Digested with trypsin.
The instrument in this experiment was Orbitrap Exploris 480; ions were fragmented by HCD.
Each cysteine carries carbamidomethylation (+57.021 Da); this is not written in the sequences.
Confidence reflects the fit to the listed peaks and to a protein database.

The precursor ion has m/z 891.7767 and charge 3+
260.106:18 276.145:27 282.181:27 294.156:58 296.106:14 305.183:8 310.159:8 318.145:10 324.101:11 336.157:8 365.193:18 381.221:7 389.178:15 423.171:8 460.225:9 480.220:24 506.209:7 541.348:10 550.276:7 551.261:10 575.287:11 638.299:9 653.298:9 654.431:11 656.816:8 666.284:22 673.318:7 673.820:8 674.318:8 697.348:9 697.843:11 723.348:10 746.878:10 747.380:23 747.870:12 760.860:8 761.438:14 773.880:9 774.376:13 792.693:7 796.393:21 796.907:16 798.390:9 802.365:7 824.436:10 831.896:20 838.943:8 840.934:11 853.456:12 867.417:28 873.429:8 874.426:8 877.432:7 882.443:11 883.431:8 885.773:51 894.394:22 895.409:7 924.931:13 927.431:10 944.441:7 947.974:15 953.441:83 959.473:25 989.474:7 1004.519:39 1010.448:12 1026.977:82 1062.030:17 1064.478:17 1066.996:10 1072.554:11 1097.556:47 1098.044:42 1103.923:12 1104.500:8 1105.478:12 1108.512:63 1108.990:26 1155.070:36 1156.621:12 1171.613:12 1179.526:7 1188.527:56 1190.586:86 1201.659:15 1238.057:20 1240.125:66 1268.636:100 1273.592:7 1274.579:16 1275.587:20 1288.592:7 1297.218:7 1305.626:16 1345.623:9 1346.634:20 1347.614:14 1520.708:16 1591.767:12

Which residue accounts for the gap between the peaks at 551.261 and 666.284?
Peak-to-peak difference 115.023; matches aspartate (D), residue mass 115.027.

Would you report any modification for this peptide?
Modifications to report: none.

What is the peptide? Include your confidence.
HGVADADIDVYRCPGTYELPGLVR [very strong, 99%]

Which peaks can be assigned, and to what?
* 276.15 = b(3)-H2O
* 294.16 = b(3)
* 365.19 = b(4)
* 480.22 = b(5)
* 541.35 = y(5)
* 551.26 = b(6)
* 654.43 = y(6)
* 656.82 = b(12)²⁺
* 666.28 = b(7)
* 840.93 = y(14)²⁺
* 885.77 = precursor-H2O³⁺
* 894.39 = b(9)
* 947.97 = y(16)²⁺
* 1004.52 = y(17)²⁺
* 1010.45 = b(18)²⁺
* 1062.03 = y(18)²⁺
* 1067.00 = b(19)²⁺
* 1097.56 = y(19)²⁺
* 1155.07 = y(20)²⁺
* 1190.59 = y(21)²⁺
* 1201.66 = y(11)
* 1240.13 = y(22)²⁺
* 1268.64 = y(23)²⁺
Likely interfering peptide: VTVCYFGDAAASQGALHETFNMASK/3 at m/z 892.41, with y(3) 305.18, b(4) 460.23, y(8) 927.43, y(9) 1064.48, y(12) 1305.63